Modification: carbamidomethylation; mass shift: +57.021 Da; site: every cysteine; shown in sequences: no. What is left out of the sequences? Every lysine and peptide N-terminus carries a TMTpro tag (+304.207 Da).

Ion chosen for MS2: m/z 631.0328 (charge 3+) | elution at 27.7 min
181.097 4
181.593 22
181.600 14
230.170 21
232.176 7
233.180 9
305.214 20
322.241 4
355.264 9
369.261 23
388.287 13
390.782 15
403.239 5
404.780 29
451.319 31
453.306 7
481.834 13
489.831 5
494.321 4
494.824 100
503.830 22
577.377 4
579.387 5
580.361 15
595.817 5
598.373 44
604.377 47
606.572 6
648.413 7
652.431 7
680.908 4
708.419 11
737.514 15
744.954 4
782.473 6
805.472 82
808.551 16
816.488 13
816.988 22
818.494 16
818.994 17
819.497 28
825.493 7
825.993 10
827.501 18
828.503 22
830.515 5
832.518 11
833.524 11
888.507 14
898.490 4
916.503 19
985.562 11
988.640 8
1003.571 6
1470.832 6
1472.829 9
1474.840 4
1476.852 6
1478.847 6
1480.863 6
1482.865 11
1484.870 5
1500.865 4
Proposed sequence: KAPT[+79.9663]PQEK (confidence 0.99)
Modified residues: phosphorylation on T4
Chemical formula: C63[13C]21H143N14[15N]6O25P
Monoisotopic mass: 1890.0798 Da
Error: -1.7 ppm
Share of listed intensity explained: 45%
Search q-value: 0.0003
Peaks accounted for: 451.32 y1 +K; 580.36 y2 +E; 708.42 y3 +Q; 805.47 y4 +P; 403.24 y4++; 737.51 b1 +K; 369.26 b1++; 808.55 b2 +A; 404.78 b2++; 453.31 b3++ +P; 888.51 y5-H3PO4; 985.56 y6-H3PO4; 988.64 b4-H3PO4; 494.82 b4-H3PO4++; 598.37 precursor-H3PO4+++; 305.21 whole tag

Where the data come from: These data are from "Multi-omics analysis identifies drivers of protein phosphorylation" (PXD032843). The analysed material came from Mus musculus. Sample conditions: strain: Collaborative Cross strains (mixed in multiplex); material: heart; treatment: fasted 6 hours; extract: Fe-NTA phosphopeptide enrichment; multiplexed samples: male and female mice of 58 Collaborative Cross strains plus pooled reference. The sample was digested using trypsin. Ions fragmented via HCD.